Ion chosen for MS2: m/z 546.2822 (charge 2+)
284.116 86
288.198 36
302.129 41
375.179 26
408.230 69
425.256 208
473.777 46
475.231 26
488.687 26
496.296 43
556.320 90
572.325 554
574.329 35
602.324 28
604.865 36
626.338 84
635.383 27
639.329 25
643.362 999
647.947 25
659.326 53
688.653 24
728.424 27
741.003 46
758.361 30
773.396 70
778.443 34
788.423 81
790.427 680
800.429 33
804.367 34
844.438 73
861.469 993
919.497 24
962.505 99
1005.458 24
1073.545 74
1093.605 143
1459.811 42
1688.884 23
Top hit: ETAFAFHLR
Confidence: almost certain, 99%
Modified residues: none
Monoisotopic mass: 1090.5560 Da
Explained intensity: 79%
Bonds covered: 7 of 8
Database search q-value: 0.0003
Observed mass: 1090.550 Da
Interpreted peaks: 284.12 -> b3-H2O, 288.20 -> y2, 302.13 -> b3, 408.23 -> y3-NH3, 425.26 -> y3, 572.33 -> y4, 626.34 -> y5-NH3, 643.36 -> y5, 773.40 -> y6-NH3, 790.43 -> y6, 804.37 -> b7, 844.44 -> y7-NH3, 861.47 -> y7, 962.51 -> y8

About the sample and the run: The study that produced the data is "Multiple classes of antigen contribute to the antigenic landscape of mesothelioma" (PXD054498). Derived from Homo sapiens. Experimental condition: material: pleural effusion cells; clinical group: epithelioid malignant pleural mesothelioma; extract: HLA class I peptides (W6/32 immunoprecipitation). Which protease was used? None; the peptides were measured undigested. These spectra were measured on Bruker Daltonics timsTOF series.